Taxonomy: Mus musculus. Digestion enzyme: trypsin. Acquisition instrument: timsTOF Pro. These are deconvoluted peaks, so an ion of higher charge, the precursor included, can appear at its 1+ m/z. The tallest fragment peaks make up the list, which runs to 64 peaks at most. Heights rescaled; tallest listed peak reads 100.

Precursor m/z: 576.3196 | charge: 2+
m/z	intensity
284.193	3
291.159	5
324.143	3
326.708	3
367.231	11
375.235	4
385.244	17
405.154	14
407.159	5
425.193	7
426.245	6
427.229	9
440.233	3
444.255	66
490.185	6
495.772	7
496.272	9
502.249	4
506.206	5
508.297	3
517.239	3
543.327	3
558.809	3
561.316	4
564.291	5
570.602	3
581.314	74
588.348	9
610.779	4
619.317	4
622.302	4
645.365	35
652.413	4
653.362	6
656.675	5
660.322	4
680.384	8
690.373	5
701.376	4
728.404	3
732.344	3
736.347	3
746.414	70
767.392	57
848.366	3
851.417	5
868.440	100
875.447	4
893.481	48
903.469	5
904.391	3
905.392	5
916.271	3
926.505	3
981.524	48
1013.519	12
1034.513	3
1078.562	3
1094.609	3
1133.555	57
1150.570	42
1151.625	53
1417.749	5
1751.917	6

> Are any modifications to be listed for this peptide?
Modifications to report: none.

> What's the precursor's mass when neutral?
Neutral mass: 1150.625 Da; formula: (m/z − 1.00728) × 2.

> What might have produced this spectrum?
GIITWHPTAR
Certainty: 99%

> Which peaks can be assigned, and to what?
- y4+, 444.26
- y5+, 581.31
- y5++, 291.16
- y6+, 767.39
- y7+, 868.44
- y8+, 981.52
- y9+, 1094.61
- b3+, 284.19
- b4+, 385.24
- y4-H2O+, 426.25
- y4-NH3+, 427.23
- y5-NH3+, 564.29
- y7-NH3+, 851.42
- b4-H2O+, 367.23
- b6-H2O+, 690.37
- prec+, 1151.63
- internal-WH, 324.14
- internal-TWH, 425.19

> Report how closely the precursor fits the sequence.
Calculation gives m/z 576.3196, hence an error of -0.1 ppm.

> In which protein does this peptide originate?
Coronin-1B (Coro1b, Q9WUM3), residues 136 to 145.

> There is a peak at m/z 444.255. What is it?
The m/z 444.255 peak is y4+, meaning the last 4 residues (PTAR), charge 1+.

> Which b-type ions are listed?
b3 and b4.